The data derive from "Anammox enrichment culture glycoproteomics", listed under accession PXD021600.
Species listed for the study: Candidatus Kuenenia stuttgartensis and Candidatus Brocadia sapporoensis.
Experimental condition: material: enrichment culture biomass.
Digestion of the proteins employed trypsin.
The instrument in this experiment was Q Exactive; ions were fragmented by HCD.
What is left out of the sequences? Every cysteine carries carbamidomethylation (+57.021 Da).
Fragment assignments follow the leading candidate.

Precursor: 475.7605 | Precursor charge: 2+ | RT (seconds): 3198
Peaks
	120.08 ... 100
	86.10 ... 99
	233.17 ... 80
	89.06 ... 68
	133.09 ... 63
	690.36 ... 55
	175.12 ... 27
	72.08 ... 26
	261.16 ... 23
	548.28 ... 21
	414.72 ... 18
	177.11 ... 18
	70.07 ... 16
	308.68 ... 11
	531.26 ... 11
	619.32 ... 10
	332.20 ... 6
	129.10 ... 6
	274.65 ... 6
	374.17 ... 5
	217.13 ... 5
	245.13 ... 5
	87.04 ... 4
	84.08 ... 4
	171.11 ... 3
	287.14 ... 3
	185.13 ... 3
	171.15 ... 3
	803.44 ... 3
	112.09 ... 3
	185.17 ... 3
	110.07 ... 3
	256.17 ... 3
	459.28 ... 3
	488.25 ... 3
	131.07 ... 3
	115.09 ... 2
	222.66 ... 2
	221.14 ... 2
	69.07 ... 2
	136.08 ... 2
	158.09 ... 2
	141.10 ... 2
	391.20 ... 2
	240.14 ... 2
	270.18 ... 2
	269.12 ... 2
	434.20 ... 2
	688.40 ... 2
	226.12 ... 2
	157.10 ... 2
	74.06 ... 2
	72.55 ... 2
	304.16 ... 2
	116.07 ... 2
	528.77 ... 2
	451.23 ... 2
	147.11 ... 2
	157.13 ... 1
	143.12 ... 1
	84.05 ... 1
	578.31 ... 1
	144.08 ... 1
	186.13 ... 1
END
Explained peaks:
y1	175.12
y2	304.16
y3	451.23
y4	548.28
y4^2+	274.65
y5	619.32
y6	690.36
y7	803.44
b2	261.16
b3	332.20
y1-NH3	158.09
y2-NH3	287.14
y3-NH3	434.20
y4-NH3	531.26
a2	233.17
internal IA-CO	157.13
internal IA	185.13
internal PF-CO	217.13
internal AAP	240.14
internal PF	245.13
internal IAA	256.17
internal PFE	374.17
immonium P	70.07
immonium E-H2O	84.05
immonium L/I	86.10
immonium R-NH3	112.09
immonium F	120.08
Best match: FIAAPFER
Posterior probability: 99%
Other contenders: n/a
Elemental formula: C46H67N11O11
Mass error: +4.5 ppm
Bond coverage: 7 of 7
Measured neutral mass: 949.506 Da
Order not shown by the fragments: none